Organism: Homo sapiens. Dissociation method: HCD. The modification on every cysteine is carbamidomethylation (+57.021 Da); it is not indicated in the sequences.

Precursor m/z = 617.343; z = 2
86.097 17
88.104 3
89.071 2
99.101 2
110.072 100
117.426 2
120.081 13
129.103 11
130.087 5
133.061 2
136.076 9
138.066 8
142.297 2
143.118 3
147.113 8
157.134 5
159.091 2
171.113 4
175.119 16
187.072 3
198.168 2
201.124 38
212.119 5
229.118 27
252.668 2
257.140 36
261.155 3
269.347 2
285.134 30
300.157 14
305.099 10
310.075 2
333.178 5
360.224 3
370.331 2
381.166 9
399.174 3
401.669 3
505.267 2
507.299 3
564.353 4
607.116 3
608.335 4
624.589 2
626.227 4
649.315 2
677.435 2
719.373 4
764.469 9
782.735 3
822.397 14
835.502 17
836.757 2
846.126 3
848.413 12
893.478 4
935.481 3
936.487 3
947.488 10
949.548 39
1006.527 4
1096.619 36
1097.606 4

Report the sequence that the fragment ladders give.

Given a precursor m/z of 617.343 and a charge of 2+, the neutral mass equals 1232.671 Da.

y ladder from the C-terminus, baseline water + proton = 19.018:
y1 175.119: +156.101 = R
y ion 564.353: +389.234 = a gap that this step does not resolve
y ion 677.435: +113.082 = L/I
y ion 764.469: +87.034 = S
y ion 835.502: +71.033 = A
y ion 949.548: +114.046 = N
y ion 1096.619: +147.071 = F
Delta mass, final y ion to intact peptide (MH+): 137.06 = H

b ladder (N-terminus first), start = proton (1.007):
b2 285.134: +284.127 = a gap that fits F + H (order open)
b3 399.174: +114.040 = N

Together the steps give HFNASL<389.234>R, with each open stretch written as its mass. Any L could be I.

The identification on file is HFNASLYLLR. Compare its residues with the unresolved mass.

389.234 Da is YLL, whose residues add up to 389.231.
Whole peptide: calculated 1232.667 Da, measured 1232.671.

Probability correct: 0.99
Assignments: [(86.097, "imm L/I"), (110.072, "imm H"), (120.081, "imm F"), (136.076, "imm Y"), (175.119, "y1"), (201.124, "int SL"), (257.140, "a2"), (285.134, "b2"), (381.166, "b3-H2O"), (399.174, "b3"), (564.353, "y4"), (608.335, "precursor-H2O^2"), (677.435, "y5"), (764.469, "y6"), (835.502, "y7"), (949.548, "y8"), (1096.619, "y9")]